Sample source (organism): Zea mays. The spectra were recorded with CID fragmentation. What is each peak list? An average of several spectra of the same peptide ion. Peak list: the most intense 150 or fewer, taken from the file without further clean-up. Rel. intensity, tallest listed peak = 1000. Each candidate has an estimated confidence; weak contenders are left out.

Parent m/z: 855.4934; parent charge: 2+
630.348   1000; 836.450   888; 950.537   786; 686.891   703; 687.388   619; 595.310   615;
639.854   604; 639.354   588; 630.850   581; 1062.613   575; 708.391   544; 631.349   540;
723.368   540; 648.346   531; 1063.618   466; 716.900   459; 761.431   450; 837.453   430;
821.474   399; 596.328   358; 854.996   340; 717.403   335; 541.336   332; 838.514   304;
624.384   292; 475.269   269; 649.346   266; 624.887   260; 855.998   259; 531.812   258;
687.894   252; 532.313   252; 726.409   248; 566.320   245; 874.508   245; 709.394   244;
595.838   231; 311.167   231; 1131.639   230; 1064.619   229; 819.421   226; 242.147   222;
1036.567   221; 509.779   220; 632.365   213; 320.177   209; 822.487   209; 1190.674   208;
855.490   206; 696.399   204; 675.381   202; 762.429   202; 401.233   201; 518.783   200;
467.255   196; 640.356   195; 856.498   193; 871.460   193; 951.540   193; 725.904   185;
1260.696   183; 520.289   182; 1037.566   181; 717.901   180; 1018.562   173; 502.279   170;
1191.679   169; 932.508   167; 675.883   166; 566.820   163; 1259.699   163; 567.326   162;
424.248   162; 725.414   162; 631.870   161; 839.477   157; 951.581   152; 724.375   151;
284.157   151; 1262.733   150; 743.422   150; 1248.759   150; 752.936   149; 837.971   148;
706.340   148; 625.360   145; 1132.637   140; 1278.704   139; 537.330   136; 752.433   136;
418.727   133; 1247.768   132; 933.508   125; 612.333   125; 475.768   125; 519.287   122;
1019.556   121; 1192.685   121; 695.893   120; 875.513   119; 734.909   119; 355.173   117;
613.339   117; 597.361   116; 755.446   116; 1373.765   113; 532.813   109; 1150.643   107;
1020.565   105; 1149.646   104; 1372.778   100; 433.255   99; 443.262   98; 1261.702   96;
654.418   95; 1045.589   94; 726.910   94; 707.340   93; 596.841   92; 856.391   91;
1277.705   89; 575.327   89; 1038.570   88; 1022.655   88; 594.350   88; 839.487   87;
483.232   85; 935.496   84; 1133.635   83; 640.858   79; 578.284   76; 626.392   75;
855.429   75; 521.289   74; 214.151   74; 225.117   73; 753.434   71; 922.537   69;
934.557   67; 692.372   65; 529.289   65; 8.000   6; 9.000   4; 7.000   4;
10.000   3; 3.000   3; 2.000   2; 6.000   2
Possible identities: {"LQPQQQLLLQSILST": "secure"}
Mods: none | Molecular formula: C76H132N20O24 | Bonds covered: 10 of 14 | Order taken from the database: L1-Q2, P3-Q4, L13-T15
Ions assigned: a2 at 214.151 | b2-NH3 at 225.117 | b2 at 242.147 | y3 at 320.177 | internal SILS at 401.233 | y4 at 433.255 | b4 at 467.255 | y5-H2O at 502.279 | y5 at 520.289 | y5 13C at 521.289 | b5-NH3 at 578.284 | b5 at 595.310 | y6 at 648.346 | y6 13C at 649.346 | b6-NH3 at 706.340 | b6-NH3 13C at 707.340 | internal PQQQLL at 708.391 | internal PQQQLL 13C at 709.394 | b6 at 723.368 | b6 13C at 724.375 | y7-H2O at 743.422 | y7 at 761.431 | y7 13C at 762.429 | b7-NH3 at 819.421 | b7 at 836.450 | b7 13C at 837.453 | parent^2 at 855.490 | parent^2 13C at 855.998 | parent^2 13C2 at 856.498 | y8 at 874.508 | y8 13C at 875.513 | b8-NH3 at 932.508 | b8-NH3 13C at 933.508 | b9-NH3 at 1045.589 | b9 at 1062.613 | b9 13C at 1063.618 | b9 13C2 at 1064.619 | b10 at 1190.674 | b10 13C at 1191.679 | b10 13C2 at 1192.685 | b11-H2O at 1259.699 | b11-H2O 13C at 1260.696 | b11-H2O 13C2 at 1261.702 | b11 at 1277.705 | b11 13C at 1278.704 | b12-H2O at 1372.778 | b12-NH3 at 1373.765